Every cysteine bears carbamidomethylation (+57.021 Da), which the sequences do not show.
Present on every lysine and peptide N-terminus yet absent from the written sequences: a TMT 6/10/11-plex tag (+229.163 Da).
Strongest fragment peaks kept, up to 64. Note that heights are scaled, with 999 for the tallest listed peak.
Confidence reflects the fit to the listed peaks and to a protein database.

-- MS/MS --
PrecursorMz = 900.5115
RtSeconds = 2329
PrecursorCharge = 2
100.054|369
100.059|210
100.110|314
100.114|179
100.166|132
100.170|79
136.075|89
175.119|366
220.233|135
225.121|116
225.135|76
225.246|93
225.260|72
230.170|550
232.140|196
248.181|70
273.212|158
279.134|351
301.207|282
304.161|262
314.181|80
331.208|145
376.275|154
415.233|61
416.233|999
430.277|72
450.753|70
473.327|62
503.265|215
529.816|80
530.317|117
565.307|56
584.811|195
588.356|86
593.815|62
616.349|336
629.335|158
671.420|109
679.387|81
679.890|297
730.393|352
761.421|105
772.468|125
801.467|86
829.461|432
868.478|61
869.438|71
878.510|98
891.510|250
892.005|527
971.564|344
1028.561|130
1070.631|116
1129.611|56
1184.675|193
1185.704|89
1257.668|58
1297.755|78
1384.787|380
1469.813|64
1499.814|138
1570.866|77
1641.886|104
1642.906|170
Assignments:
* 175.119 = y(1)+ +R
* 232.140 = y(2)+ +G
* 331.208 = y(3)+ +V
* 430.277 = y(4)+ +V
* 671.420 = y(7)+ +GAL
* 772.468 = y(8)+ +T
* 971.564 = y(10)+ +AQ
* 1070.631 = y(11)+ +V
* 1184.675 = y(12)+ +N
* 1297.755 = y(13)+ +L
* 1384.787 = y(14)+ +S
* 1499.814 = y(15)+ +D
* 301.207 = b(1)+ +A
* 416.233 = b(2)+ +D
* 503.265 = b(3)+ +S
* 616.349 = b(4)+ +L
* 730.393 = b(5)+ +N
* 829.461 = b(6)+ +V
* 1028.561 = b(8)+ +AQ
* 1129.611 = b(9)+ +T
* 1257.668 = b(11)+ +GA
* 1469.813 = b(13)+ +LV
* 314.181 = y(3)-NH3+
* 273.212 = a(1)+
* 588.356 = a(4)+
* 801.467 = a(6)+
* 891.510 = precursor-H2O++
* 892.005 = precursor-NH3++
* 230.170 = intact tag
Peptide matches:
* ADSLNVAQTGALVVGR | 99%
Chemical formula: C74[13C]4H135N22[15N]O25
Error: -1.1 ppm
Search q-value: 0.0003
Residues whose order the peaks leave open: A7-Q8, G10-A11

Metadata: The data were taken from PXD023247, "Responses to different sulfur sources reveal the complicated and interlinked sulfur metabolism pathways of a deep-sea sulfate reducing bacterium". The specimen is from Oceanidesulfovibrio marinus. Recorded for this sample: run type: fraction series; strain: CS1; material: cells. The proteins underwent trypsin digestion. The fragmentation method was HCD, and the measurements were made on Q Exactive Plus.